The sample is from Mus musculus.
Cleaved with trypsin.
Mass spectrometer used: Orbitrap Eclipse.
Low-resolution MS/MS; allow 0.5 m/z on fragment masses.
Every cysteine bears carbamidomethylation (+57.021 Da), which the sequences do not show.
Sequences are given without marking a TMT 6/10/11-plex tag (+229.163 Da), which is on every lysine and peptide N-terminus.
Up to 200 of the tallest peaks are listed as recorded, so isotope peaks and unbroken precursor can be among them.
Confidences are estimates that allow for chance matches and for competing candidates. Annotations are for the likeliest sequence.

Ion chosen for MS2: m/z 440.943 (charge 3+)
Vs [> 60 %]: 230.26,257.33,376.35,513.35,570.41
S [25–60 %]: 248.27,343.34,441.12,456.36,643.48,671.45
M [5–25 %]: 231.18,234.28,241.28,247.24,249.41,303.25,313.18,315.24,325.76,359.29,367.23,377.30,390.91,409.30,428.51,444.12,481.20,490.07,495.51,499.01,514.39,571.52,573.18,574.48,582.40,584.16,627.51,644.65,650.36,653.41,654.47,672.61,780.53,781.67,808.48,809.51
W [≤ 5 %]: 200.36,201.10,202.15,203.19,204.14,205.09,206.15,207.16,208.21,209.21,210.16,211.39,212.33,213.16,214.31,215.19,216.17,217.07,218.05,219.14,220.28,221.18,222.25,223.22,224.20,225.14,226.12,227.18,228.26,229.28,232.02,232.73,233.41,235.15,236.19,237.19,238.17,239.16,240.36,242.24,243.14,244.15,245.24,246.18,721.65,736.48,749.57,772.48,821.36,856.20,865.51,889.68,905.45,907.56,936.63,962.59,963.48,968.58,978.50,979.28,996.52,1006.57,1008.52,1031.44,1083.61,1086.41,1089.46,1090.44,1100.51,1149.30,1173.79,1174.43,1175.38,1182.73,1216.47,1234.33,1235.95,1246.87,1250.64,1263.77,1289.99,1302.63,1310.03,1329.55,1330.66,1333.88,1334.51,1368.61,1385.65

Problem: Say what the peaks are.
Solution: y1 +K = 376.35, y2 +H = 513.35, y2++ = 257.33, y3 +H = 650.36, y3++ = 325.76, y6 +LNT = 978.50, y6++ = 490.07, b1 +L = 343.34, b2 +L = 456.36, b3 +N = 570.41, b4 +T = 671.45, b5 +H = 808.48, y1-NH3 = 359.29, y4-H2O++ = 367.23, b4-H2O = 653.41, a1 = 315.24, a2 = 428.51, a4 = 643.48, a5 = 780.53, y1 iso1 = 377.30, y2 iso1 = 514.39, b3 iso1 = 571.52, b4 iso1 = 672.61, b5 iso1 = 809.51

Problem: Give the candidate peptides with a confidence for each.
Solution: LLNTHHK
Confidence: 99%
Other possibilities: nothing close

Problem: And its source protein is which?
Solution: Stromal cell-derived factor 2-like protein 1 (Sdf2l1, Q9ESP1), residues 44 to 50.

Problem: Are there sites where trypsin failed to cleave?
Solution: None were missed.

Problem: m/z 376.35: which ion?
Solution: mz=376.35; ion=y1; description=the last residue (K), charge 1+

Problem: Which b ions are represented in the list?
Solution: b1, b2, b3, b4 and b5.